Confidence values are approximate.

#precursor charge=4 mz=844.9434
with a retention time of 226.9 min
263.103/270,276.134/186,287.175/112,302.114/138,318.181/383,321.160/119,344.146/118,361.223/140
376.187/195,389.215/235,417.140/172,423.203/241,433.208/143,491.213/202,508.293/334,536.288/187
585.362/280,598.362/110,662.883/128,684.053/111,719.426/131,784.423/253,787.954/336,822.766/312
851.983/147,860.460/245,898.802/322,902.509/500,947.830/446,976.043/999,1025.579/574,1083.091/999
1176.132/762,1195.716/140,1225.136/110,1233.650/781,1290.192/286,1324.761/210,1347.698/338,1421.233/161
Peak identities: 585.362 is y5, 1195.716 is y11, 598.362 is y11 2+, 1324.761 is y12, 662.883 is y12 2+, 719.426 is y13 2+, 787.954 is y14 2+, 851.983 is y15 2+, 902.509 is y16 2+, 976.043 is y17 2+, 1025.579 is y18 2+, 684.053 is y18 3+, 1083.091 is y19 2+, 1176.132 is y20 2+, 784.423 is y20 3+, 1233.650 is y21 2+, 822.766 is y21 3+, 1290.192 is y22 2+, 860.460 is y22 3+, 1347.698 is y23 2+, 898.802 is y23 3+, 1421.233 is y24 2+, 947.830 is y24 3+, 423.203 is b4, 536.288 is b5, 1225.136 is y21-NH3 2+, 508.293 is a5, 263.103 is FD internal, 276.134 is AFG internal, 302.114 is DW internal, 318.181 is FGL internal, 344.146 is DLD internal, 376.187 is LFD internal, 417.140 is DWD internal, 433.208 is GLFD internal, 491.213 is FDLD internal
Call: FAFGLFDLDWDVFTQHIEGAINRVPVLEK (0.99)
Molecular formula: C160H234N38O43; Monoisotopic mass: 3375.7292 Da; Precursor error: +4.5 ppm; From protein: Sarcosine dehydrogenase, mitochondrial (Sardh, Q99LB7); Organism: Mus musculus; Precursor neutral mass: 3375.744 Da; Residues whose order the peaks leave open: F1-G4, G19-V24, P25-K29

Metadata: The material is from Mus musculus. Sample details: material: primary hepatocytes; genotype: liver-specific Cluh knockout. The digestion used trypsin. Measured on Q Exactive (HCD).